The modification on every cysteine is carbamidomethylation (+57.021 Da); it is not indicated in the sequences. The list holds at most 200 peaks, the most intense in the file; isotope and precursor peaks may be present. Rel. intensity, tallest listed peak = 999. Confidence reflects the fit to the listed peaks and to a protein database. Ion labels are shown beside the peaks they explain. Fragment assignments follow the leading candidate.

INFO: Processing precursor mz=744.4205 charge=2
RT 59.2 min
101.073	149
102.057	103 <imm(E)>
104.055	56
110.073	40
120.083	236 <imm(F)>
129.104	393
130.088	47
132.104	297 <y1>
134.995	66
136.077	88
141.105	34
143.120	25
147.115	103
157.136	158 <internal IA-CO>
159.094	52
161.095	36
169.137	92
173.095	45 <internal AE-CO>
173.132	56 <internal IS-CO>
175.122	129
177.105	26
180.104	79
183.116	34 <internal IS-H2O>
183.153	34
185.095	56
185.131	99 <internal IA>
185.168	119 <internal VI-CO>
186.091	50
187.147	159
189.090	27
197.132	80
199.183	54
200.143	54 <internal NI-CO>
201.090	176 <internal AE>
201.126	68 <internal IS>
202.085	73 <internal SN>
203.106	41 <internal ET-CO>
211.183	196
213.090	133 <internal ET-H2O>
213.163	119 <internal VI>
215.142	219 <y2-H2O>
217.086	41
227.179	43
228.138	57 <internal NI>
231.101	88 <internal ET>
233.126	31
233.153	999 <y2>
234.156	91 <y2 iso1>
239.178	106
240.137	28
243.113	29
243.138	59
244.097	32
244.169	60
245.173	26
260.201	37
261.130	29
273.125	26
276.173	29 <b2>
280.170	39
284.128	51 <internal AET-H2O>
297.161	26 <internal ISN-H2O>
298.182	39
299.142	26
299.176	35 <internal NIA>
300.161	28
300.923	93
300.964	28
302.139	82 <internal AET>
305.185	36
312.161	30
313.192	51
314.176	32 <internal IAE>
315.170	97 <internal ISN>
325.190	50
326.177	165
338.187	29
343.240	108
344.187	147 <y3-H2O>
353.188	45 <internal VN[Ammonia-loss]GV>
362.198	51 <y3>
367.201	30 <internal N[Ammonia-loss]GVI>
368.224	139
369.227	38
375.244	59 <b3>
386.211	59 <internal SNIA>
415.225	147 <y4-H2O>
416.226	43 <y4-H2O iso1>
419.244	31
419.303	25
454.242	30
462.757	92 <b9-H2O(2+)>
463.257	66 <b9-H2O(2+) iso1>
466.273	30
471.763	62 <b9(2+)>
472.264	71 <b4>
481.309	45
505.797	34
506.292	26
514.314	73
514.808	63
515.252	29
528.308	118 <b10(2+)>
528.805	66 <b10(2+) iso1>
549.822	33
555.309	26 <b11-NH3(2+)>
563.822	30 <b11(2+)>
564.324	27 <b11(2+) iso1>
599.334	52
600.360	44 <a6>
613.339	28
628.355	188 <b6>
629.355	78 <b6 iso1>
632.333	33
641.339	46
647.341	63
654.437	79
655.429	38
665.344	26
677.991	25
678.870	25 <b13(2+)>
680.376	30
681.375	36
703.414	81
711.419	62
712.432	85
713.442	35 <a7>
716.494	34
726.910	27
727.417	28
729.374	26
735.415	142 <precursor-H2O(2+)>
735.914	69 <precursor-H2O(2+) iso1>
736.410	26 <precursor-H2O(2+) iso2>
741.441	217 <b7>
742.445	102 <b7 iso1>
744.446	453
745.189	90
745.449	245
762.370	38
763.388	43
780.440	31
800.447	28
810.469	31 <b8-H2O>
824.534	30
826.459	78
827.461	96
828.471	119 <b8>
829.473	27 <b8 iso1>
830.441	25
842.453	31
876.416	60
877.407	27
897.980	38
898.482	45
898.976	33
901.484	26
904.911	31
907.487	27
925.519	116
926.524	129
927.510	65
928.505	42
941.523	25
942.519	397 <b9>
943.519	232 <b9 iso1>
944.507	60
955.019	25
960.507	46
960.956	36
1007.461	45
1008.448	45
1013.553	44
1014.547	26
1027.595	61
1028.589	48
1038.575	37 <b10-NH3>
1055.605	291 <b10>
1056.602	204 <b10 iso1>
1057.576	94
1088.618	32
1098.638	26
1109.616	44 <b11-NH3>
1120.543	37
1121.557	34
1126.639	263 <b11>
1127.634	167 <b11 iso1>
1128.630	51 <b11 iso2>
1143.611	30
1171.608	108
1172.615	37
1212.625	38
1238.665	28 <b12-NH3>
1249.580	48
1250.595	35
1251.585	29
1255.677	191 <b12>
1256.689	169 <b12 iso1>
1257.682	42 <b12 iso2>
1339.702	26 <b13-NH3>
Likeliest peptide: KFVN[Ammonia-loss]GVISNIAETI 0.75
Observed mass: 1486.826 Da

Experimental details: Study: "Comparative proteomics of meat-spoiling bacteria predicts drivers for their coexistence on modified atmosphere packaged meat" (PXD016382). Recorded for this sample: material: bacterial cells; medium: meat simulation medium; time: exponential growth phase. Protease used: trypsin. The instrument in this experiment was Q Exactive HF-X; ions were fragmented by HCD.